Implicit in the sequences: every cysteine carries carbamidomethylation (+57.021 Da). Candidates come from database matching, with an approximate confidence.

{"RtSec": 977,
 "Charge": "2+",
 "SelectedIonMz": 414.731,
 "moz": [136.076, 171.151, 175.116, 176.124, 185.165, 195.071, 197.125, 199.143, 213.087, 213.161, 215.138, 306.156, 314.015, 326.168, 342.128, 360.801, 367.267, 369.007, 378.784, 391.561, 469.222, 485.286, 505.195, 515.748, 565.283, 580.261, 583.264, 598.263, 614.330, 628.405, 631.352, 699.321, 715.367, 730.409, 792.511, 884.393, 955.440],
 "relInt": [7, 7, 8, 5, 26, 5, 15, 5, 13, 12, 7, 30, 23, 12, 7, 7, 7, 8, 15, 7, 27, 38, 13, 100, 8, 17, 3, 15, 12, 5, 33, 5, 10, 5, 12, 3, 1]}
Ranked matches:
#1 ITEPVGGR	0.98
Molecular formula: C35H61N11O12 | Share of listed intensity explained: 19% | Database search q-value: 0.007 | Order not shown by the fragments: P4-G7
Identified fragments:
| m/z | ion |
|---|---|
| 175.116 | y1 |
| 197.125 | b2-H2O |
| 215.138 | b2 |
| 326.168 | b3-H2O |
| 485.286 | y5 |
| 614.330 | y6 |
| 715.367 | y7 |

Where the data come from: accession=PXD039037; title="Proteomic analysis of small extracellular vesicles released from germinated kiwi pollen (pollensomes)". Sampled organism(s): Actinidia chinensis. Sample conditions: material: extracellular vesicles from pollen; treatment: germinated pollen; medium: germination medium (10% sucrose, boric acid, calcium nitrate). Protease: trypsin. Tandem mass spectra were obtained on TripleTOF 6600.